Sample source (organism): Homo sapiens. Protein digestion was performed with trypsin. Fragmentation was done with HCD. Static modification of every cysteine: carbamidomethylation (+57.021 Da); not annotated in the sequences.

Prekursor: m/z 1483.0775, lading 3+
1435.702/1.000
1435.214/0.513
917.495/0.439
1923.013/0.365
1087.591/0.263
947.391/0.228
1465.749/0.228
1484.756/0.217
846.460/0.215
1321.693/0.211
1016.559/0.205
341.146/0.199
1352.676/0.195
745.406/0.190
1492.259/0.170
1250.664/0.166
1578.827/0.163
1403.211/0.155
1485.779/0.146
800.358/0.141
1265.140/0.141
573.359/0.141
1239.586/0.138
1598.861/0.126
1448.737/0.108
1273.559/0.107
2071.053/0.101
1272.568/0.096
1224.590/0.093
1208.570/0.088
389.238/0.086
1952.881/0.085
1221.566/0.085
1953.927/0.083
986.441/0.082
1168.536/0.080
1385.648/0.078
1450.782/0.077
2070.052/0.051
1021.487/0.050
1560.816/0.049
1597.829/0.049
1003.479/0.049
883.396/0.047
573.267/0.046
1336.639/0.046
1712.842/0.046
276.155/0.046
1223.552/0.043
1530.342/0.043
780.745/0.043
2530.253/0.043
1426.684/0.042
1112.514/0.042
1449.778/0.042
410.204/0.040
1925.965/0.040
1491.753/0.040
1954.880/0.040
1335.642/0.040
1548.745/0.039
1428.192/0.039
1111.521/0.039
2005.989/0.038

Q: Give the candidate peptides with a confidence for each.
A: QLQGYCASLFAILLPQDPSFQM[Oxidation]PLDLYAYAVATGDALLEK
Estimated confidence: 99%

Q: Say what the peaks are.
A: 276.155 = y2; 389.238 = y3; 573.359 = y5; 745.406 = y7; 846.460 = y8; 917.495 = y9; 1016.559 = y10; 1087.591 = y11; 1250.664 = y12; 1321.693 = y13; 1484.756 = y14; 1597.829 = y15; 1712.842 = y16; 1923.013 = y18; 2070.052 = y19; 1265.140 = y23²⁺; 1435.214 = y26²⁺; 1491.753 = y27²⁺; 1021.487 = b9; 1168.536 = b10; 1239.586 = b11; 1352.676 = b12; 1465.749 = b13; 1578.827 = b14; 1403.211 = y26-CH4SO²⁺; 1426.684 = y26-NH3²⁺; 410.204 = b4-NH3; 573.267 = b5-NH3; 1003.479 = b9-H2O; 1221.566 = b11-H2O; 1335.642 = b12-NH3; 1448.737 = b13-NH3; 1560.816 = b14-H2O; 341.146 = PQD internal; 1336.639 = b12-NH3 iso1; 2071.053 = y19 iso1